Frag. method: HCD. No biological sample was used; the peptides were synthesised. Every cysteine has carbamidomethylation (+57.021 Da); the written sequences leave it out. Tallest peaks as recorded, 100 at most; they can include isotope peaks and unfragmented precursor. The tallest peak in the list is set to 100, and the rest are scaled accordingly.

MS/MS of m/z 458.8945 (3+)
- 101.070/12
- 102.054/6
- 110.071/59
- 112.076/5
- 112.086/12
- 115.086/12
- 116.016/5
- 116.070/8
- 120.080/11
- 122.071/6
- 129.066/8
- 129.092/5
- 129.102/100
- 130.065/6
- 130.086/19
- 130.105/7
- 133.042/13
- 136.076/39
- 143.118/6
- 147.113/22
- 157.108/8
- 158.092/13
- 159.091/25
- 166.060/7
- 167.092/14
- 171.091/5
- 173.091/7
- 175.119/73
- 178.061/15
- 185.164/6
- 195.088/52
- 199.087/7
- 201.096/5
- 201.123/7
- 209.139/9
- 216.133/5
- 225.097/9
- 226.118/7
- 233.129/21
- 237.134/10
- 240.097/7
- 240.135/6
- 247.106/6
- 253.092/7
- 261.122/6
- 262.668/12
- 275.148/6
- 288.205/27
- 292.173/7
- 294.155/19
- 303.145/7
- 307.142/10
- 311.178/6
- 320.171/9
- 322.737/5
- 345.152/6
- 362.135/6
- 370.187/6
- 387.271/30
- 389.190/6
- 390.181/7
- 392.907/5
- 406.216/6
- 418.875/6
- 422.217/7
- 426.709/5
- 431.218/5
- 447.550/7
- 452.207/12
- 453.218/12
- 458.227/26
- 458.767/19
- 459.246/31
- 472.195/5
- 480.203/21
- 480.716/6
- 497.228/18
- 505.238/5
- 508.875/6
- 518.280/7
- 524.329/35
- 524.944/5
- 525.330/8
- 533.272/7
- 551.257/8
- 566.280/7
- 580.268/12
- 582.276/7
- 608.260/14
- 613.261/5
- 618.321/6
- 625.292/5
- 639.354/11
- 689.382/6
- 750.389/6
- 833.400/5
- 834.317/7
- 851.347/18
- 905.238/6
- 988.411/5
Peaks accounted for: 175.119 [y1+ +R] | 288.205 [y2+ +L] | 387.271 [y3+ +V] | 524.329 [y4+ +H] | 262.668 [y4++] | 639.354 [y5+ +D] | 320.171 [b2+ +RY] | 480.203 [b3+ +C] | 608.260 [b4+ +Q] | 851.347 [b6+ +QD] | 988.411 [b7+ +H] | 157.108 [y1-H2O+] | 158.092 [y1-NH3+] | 311.178 [y5-H2O++] | 750.389 [y6-NH3+] | 303.145 [b2-NH3+] | 834.317 [b6-NH3+] | 292.173 [a2+] | 452.207 [a3+] | 580.268 [a4+] | 453.218 [precursor-NH3+++] | 101.070 [immonium Q] | 110.071 [immonium H] | 112.086 [immonium R-NH3] | 133.042 [immonium C(cam)] | 136.076 [immonium Y] | 525.330 [y4+ 13C]
Call: RYCQQDHVLR - very strong, 99%
Modified residues: only the fixed ones; Chemical formula: C57H91N21O17S; Calculated mass: 1373.6623 Da; Precursor error: -0.4 ppm; Backbone bonds with an ion: 8 of 9; Observed mass: 1373.662 Da